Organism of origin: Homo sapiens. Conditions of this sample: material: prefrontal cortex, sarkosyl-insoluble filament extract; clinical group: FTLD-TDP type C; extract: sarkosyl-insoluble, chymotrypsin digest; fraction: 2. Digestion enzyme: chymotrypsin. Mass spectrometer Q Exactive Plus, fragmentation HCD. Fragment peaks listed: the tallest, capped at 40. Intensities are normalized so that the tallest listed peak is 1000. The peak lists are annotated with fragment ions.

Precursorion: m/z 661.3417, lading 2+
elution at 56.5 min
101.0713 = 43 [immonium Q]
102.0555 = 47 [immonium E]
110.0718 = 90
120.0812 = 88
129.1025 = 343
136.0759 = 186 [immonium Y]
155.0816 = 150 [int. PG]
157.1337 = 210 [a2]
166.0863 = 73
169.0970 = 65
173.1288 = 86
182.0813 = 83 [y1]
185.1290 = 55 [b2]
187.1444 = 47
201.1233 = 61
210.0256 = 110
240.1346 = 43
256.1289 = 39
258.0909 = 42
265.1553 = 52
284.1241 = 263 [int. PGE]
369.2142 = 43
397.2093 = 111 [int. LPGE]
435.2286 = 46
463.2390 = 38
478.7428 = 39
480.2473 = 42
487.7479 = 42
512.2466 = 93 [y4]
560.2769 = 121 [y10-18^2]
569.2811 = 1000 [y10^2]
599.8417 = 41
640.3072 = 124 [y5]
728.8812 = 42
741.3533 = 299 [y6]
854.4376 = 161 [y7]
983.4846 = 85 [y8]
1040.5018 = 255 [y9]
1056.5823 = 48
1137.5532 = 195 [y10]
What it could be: {"ALPGELTQSRSY": "99%"}
Mass error: +1.1 ppm; Explained intensity: 70%; Cleavages seen: 8 of 11; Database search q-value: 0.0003; Source protein: Vacuolar protein sorting-associated protein 26A (VPS26A, O75436); Species: Homo sapiens; Stretches of unproven order: A1-L2, S9-S11